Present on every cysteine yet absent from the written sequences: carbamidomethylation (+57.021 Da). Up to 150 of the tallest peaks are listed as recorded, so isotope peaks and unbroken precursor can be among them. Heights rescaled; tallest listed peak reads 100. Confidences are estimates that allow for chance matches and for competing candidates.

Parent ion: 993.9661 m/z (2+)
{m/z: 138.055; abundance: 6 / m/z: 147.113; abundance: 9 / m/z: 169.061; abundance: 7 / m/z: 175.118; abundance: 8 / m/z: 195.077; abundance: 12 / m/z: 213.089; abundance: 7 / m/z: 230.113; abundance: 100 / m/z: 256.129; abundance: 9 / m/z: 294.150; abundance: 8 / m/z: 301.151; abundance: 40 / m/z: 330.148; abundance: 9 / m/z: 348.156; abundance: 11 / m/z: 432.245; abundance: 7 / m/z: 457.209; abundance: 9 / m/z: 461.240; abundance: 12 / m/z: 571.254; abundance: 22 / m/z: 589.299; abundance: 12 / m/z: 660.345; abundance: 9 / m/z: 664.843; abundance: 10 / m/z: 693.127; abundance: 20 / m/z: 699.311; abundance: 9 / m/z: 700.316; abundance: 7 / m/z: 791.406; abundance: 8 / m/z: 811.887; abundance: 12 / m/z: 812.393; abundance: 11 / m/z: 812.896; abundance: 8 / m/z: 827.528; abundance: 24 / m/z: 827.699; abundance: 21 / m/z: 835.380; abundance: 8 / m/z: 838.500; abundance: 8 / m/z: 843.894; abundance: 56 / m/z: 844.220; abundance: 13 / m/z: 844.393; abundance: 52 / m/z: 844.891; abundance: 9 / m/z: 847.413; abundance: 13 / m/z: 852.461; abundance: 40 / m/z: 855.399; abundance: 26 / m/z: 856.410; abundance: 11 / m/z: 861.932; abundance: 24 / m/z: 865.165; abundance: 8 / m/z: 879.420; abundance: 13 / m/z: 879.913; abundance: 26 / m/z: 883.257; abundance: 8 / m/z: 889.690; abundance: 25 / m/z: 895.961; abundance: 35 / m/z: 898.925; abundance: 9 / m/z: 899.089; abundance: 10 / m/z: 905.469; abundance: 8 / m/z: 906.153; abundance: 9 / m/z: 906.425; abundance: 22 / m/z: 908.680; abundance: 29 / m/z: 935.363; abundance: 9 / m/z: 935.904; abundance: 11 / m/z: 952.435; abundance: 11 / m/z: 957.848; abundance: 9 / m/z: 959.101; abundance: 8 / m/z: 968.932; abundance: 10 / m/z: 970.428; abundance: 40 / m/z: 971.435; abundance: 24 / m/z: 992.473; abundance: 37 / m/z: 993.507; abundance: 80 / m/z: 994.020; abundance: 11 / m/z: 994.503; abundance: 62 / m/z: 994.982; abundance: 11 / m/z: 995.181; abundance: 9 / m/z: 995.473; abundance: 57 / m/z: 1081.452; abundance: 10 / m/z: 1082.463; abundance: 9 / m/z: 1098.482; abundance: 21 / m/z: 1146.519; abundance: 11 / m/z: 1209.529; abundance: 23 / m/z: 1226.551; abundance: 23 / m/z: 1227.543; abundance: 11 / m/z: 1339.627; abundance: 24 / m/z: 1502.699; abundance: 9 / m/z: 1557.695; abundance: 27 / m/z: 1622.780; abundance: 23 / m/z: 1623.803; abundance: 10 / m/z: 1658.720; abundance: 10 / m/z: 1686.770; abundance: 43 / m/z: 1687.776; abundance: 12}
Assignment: TQAPSYLQQN[Deamidated]GVQNYM[Oxidation]K (99%)
Molecular formula: C85H131N23O30S; Monoisotopic mass: 1985.9153 Da; Bond coverage: 13 of 16; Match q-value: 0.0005; Stretches of unproven order: T1-Q2, P4-S5, G11-V12
Matched peaks: [(147.113, "y_1"), (213.089, "b_2-NH3"), (230.113, "b_2"), (256.129, "APS internal"), (294.150, "y_2"), (301.151, "b_3"), (348.156, "PSY internal"), (457.209, "y_3"), (461.240, "PSYL internal"), (571.254, "y_4"), (589.299, "PSYLQ internal"), (699.311, "y_5"), (700.316, "y_5 iso1"), (791.406, "y_7-CH4SO"), (811.887, "y_14-CH4SO(2+)"), (812.393, "y_14-CH4SO(2+) iso1"), (812.896, "y_14-CH4SO(2+) iso2"), (835.380, "y_14-NH3(2+)"), (843.894, "y_14(2+)"), (844.393, "y_14(2+) iso1"), (844.891, "y_14(2+) iso2"), (847.413, "y_15-CH4SO(2+)"), (855.399, "y_7"), (879.420, "y_15(2+)"), (906.425, "y_8-CH4SO"), (970.428, "y_8"), (971.435, "y_8 iso1"), (1081.452, "y_9-NH3"), (1082.463, "y_9-NH3 iso1"), (1098.482, "y_9"), (1209.529, "y_10-NH3"), (1226.551, "y_10"), (1339.627, "y_11"), (1502.699, "y_12"), (1622.780, "y_14-CH4SO"), (1686.770, "y_14"), (1687.776, "y_14 iso1")]

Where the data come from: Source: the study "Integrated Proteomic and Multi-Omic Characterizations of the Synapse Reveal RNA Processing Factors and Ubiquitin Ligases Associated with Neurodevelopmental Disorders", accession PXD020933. Species listed for the study: Homo sapiens and Mus musculus. Recorded for this sample: strain: hiPSC-derived induced neurons; material: induced neurons; time: 3 weeks; extract: postsynaptic density fraction. Proteins were cut into peptides with trypsin. Fragmentation was carried out by HCD, with Q Exactive as the instrument.